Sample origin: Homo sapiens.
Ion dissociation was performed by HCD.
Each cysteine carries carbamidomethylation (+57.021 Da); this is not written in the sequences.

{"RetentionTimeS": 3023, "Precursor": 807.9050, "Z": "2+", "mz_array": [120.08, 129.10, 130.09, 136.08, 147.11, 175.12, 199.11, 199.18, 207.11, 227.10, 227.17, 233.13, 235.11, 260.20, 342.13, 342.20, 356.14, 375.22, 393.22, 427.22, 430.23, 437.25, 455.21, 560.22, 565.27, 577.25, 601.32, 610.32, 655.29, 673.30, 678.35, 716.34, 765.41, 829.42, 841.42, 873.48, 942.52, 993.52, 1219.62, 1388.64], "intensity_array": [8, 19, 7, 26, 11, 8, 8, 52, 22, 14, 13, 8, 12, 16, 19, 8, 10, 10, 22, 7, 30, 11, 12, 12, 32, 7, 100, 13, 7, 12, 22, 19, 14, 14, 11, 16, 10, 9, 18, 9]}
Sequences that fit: {"LIDSDELLDPEDLK": 0.99}
Modified residues: none; Chemical formula: C70H115N15O28; Calculated monoisotopic mass: 1613.8036 Da; Cleavages seen: 9 of 13; Protein's organism: Homo sapiens; Measured neutral mass: 1613.795 Da
Matched peaks: 147.11: y1 | 260.20: y2 | 375.22: y3 | 601.32: y5 | 716.34: y6 | 829.42: y7 | 942.52: y8 | 1388.64: y12 | 227.17: b2 | 342.20: b3 | 673.30: b6 | 129.10: y1-H2O | 130.09: y1-NH3 | 655.29: b6-H2O | 199.18: a2 | 199.11: PE-CO internal | 227.10: PE internal | 342.13: DPE internal | 455.21: LDPE internal